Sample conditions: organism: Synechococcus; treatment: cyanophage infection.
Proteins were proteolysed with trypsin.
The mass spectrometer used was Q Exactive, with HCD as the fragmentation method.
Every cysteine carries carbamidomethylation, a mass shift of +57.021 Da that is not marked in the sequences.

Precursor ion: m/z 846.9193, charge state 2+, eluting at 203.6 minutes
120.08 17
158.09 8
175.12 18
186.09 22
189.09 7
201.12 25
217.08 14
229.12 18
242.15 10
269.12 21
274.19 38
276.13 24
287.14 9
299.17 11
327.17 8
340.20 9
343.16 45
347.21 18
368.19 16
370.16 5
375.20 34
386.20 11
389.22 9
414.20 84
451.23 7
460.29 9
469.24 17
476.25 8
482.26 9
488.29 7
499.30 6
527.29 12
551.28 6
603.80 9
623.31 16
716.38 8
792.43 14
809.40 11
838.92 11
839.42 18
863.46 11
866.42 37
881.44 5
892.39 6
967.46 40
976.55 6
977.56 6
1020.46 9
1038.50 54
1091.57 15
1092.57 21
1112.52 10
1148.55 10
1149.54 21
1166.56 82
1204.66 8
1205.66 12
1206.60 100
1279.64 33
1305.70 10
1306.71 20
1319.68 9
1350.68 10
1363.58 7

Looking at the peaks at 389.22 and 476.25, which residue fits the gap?
Between the peaks lies a gap of 87.03, matching serine (S), for which the residue mass is 87.03.

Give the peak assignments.
y1 +R	175.12
y2 +V	274.19
y3 +D	389.22
y4 +S	476.25
y5 +F	623.31
y6 +W	809.40
y7 +G	866.42
y8 +T	967.46
y9 +A	1038.50
y10 +Q	1166.56
y11 +I	1279.64
y12 +A	1350.68
b2 +DL	229.12
b3 +N	343.16
b4 +A	414.20
b5 +I	527.29
y1-NH3	158.09
y10-H2O	1148.55
y10-NH3	1149.54
a2	201.12
a4	386.20
internal-NA	186.09
internal-IQ	242.15
internal-LNA	299.17
immonium F	120.08

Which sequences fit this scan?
{"DLNAIQATGWFSDVR": "very high, 99%"}
Probably co-isolated: AGFVIPVEISVYEDR [z=2] - b3 276.13, b4 375.20, y7 881.44, y10 1206.60